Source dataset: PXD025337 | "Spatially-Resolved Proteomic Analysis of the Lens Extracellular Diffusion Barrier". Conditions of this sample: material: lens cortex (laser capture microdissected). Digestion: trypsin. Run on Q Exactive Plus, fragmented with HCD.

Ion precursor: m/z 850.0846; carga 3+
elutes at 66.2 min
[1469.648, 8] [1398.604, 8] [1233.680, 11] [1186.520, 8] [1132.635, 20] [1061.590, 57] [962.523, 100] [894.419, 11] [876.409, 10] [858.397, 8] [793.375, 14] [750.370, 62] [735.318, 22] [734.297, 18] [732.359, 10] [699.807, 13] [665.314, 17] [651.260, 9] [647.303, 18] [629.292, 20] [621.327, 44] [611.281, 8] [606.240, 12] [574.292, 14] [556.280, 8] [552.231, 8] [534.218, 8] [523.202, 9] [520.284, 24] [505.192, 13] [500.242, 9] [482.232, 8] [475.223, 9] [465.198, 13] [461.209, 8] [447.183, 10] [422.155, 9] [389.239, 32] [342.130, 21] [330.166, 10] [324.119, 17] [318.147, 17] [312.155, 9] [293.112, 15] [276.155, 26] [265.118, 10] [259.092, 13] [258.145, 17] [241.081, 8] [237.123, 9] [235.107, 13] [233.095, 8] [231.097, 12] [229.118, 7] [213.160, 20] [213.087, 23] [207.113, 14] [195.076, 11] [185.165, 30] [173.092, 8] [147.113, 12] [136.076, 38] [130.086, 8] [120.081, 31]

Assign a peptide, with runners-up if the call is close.
FSTESIQTYEETAVIVETMIEK (confidence 99%)

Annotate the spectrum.
* 120.081 = imm(F)
* 130.086 = y1-NH3
* 136.076 = imm(Y)
* 147.113 = y1
* 173.092 = internal-TA
* 185.165 = internal-VI-CO
* 207.113 = a2
* 213.087 = internal-TE-H2O
* 213.160 = internal-VI
* 229.118 = internal-VE
* 231.097 = internal-TE
* 233.095 = internal-TM
* 235.107 = b2
* 237.123 = internal-TY-CO
* 241.081 = internal-EE-H2O
* 258.145 = y2-H2O
* 259.092 = internal-EE
* 265.118 = internal-TY
* 276.155 = y2
* 293.112 = internal-YE
* 312.155 = internal-ESI-H2O
* 318.147 = b3-H2O
* 330.166 = internal-ESI
* 389.239 = y3
* 422.155 = internal-YEE
* 447.183 = b4-H2O
* 461.209 = internal-VETM
* 465.198 = b4
* 475.223 = internal-ETMI
* 520.284 = y4
* 523.202 = internal-TYEE
* 534.218 = b5-H2O
* 552.231 = b5
* 621.327 = y5
* 647.303 = b6-H2O
* 665.314 = b6
* 732.359 = y6-H2O
* 750.370 = y6
* 793.375 = b7
* 876.409 = b8-H2O
* 894.419 = b8
* 962.523 = y8
* 1061.590 = y9
* 1132.635 = y10
* 1186.520 = b10
* 1233.680 = y11
* 1398.604 = b12-H2O
* 1469.648 = b13-H2O

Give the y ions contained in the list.
y1, y2, y3, y4, y5, y6, y8, y9, y10 and y11.